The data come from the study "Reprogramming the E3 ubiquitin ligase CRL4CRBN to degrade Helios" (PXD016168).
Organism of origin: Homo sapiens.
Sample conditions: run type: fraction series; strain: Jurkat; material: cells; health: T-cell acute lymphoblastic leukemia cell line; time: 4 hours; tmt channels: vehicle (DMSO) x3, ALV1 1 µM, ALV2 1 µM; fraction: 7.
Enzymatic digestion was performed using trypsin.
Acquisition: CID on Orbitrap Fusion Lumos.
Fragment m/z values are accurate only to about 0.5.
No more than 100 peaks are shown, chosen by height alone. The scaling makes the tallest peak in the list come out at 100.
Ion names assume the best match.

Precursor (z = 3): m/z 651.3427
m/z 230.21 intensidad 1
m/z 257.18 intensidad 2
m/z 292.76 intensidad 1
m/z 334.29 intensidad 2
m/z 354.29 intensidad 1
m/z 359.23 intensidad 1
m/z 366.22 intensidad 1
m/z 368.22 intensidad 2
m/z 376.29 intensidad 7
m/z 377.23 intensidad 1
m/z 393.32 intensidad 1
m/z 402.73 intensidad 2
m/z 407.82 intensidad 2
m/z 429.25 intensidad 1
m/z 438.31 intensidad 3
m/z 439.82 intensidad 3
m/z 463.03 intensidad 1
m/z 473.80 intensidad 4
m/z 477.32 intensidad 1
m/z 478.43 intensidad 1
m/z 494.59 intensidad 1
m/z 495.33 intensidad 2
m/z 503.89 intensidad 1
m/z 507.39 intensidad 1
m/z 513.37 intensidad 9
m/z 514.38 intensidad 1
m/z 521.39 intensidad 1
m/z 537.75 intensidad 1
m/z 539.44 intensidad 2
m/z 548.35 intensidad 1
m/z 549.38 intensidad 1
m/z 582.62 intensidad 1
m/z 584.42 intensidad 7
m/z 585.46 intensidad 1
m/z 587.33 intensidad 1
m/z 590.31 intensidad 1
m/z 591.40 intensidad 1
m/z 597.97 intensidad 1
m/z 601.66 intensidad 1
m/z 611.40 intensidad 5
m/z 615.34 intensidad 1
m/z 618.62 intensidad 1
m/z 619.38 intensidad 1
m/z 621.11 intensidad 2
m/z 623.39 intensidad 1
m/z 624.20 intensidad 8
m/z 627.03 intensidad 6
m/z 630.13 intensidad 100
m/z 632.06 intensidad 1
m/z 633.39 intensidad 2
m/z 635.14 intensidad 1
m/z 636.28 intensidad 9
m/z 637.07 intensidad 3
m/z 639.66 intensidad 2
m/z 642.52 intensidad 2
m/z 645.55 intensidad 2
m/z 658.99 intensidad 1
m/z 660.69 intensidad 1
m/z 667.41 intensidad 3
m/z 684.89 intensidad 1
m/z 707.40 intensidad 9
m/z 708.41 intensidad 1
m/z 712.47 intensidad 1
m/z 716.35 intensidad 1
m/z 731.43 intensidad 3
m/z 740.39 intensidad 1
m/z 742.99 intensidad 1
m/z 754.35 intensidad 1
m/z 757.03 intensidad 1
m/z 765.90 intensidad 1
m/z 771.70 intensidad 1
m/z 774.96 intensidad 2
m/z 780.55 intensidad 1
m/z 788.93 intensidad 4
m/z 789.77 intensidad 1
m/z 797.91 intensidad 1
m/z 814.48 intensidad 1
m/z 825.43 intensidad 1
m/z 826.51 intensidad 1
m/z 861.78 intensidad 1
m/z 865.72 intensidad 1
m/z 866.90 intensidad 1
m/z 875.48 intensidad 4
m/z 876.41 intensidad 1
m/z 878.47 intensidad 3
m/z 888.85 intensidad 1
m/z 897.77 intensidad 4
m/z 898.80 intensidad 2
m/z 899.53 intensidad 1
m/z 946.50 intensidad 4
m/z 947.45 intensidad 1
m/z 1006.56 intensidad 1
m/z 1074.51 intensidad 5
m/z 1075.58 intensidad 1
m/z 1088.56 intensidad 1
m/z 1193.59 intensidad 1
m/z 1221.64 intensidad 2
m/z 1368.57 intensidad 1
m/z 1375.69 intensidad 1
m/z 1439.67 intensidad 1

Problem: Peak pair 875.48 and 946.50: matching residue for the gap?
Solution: That is a gap of 71.02, so it matches alanine (A) (residue mass 71.04).

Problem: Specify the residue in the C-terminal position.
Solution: The residue is lysine (K).

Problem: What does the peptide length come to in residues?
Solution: 13 amino acid residues.

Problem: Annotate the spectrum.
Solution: 376.29 -> y1+ +K(tmt); 513.37 -> y2+ +H; 257.18 -> y2++; 584.42 -> y3+ +A; 731.43 -> y4+ +M(ox); 878.47 -> y5+ +F; 636.28 -> b3+ +(tmt)-YQD; 707.40 -> b4+ +A; 875.48 -> b6+ +PA; 438.31 -> b6++; 946.50 -> b7+ +A; 473.80 -> b7++; 1074.51 -> b8+ +Q; 611.40 -> b9++ +F; 788.93 -> b12++ +M(ox)AH; 377.23 -> y1+ M+1; 514.38 -> y2+ M+1; 585.46 -> y3+ M+1; 708.41 -> b4+ M+1; 876.41 -> b6+ M+1; 947.45 -> b7+ M+1; 1075.58 -> b8+ M+1

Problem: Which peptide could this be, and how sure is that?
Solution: (tmt)-YQDAPAAQFM(ox)AHK(tmt)
Conf.: 99%
Other possibilities: nothing close